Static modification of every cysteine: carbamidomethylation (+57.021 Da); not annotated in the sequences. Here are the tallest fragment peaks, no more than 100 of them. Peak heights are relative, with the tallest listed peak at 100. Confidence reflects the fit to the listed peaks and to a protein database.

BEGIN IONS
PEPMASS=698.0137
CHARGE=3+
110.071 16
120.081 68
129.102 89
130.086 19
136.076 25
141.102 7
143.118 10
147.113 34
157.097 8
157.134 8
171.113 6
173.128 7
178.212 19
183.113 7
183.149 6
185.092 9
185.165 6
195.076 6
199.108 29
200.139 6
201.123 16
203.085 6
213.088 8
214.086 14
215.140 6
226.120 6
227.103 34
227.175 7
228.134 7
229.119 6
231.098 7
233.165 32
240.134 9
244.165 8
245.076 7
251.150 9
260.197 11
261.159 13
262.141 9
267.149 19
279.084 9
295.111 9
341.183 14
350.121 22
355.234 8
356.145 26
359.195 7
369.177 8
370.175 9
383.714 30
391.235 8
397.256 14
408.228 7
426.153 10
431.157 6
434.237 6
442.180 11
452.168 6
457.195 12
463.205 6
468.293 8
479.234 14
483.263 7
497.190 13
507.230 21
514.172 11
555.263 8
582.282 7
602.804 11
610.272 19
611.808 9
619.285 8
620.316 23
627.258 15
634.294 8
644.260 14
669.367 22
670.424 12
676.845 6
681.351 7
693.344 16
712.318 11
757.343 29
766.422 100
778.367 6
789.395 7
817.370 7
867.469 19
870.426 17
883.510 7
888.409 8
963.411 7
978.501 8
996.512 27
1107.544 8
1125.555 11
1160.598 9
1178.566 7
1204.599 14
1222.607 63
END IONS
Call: LFFM[Oxidation]MALPEETPSNAHIK (80%); alternatively LFFMM[Oxidation]ALPEETPSNAHIK (20%)
Peak identities, taking the likeliest candidate:
110.071  imm. H
120.081  imm. F
129.102  y1-18
130.086  y1-17
147.113  y1
157.097  int(PS-28)
171.113  int(TP-28)
185.092  int(PS)
199.108  int(TP)
203.085  int(MA)
213.088  int(ET-18)
227.103  int(PE)
231.098  int(ET)
233.165  a2
251.150  int(HI)
260.197  y2
261.159  b2
279.084  int(M[Oxidation]M)
295.111  int(FM[Oxidation])
350.121  int(M[Oxidation]MA)
356.145  int(PEE)
370.175  int(PSNA)
383.714  y7^2
397.256  y3
408.228  b3
426.153  int(FM[Oxidation]M)
434.237  y8^2
442.180  int(FFM[Oxidation])
457.195  int(PEET)
463.205  int(M[Oxidation]MAL)
468.293  y4
497.190  int(FM[Oxidation]MA)
507.230  int(PSNAH)
555.263  b4
602.804  y11-18^2
611.808  y11^2
620.316  int(PSNAHI)
669.367  y6
693.344  b6-64
757.343  b6
766.422  y7
867.469  y8
870.426  b7
978.501  y9-18
996.512  y9
1107.544  y10-18
1125.555  y10
1204.599  y11-18
1222.607  y11

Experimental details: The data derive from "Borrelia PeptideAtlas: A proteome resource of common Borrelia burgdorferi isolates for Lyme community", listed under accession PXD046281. Sample from Borreliella burgdorferi. Sample details: run type: fraction series; strain: B31-5A4; extract: total proteome, high pH reversed-phase fractionation; fraction: fraction 10.